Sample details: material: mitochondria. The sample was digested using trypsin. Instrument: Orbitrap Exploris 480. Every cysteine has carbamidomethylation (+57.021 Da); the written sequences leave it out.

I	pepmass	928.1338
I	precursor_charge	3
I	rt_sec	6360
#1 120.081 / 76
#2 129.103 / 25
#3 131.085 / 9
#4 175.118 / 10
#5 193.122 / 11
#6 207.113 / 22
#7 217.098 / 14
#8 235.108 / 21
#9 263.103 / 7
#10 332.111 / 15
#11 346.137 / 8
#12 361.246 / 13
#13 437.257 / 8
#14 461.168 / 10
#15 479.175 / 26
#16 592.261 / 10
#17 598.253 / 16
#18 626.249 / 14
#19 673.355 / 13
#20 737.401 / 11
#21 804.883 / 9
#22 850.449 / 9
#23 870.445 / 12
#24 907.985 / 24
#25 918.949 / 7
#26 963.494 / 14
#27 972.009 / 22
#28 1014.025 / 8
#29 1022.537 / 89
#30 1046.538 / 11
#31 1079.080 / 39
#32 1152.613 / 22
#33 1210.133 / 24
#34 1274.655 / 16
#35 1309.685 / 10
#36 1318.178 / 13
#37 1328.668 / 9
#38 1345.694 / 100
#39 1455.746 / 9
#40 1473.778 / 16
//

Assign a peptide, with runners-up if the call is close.
FSEDFITQGNGLKPTTSQNQLDTIK (very high)

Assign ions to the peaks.
1345.694 y12, 1022.537 y19++, 120.081 immonium F, 1079.080 y20++, 479.175 b4, 129.103 y1-H2O, 1210.133 y22++, 907.985 y17++, 207.113 a2, 1152.613 y21++, 972.009 y18++, 235.108 b2, 1274.655 y23++, 598.253 a5, 1473.778 y13, 332.111 internal SED, 217.098 b2-H2O, 626.249 b5, 963.494 y18-NH3++, 673.355 y12++, 361.246 y3, 1318.178 y24++, 1046.538 y9, 737.401 y13++, 461.168 b4-H2O, 1328.668 y12-NH3, 1014.025 y19-NH3++, 346.137 b3-H2O, 263.103 internal DF

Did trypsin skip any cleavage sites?
No.

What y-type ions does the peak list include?
y3, y9, y12, y13, y17, y18, y19, y20, y21, y22, y23 and y24.

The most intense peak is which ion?
m/z: 1345.694 | Ion: y12 | Description: the last 12 residues (PTTSQNQLDTIK), charge 1+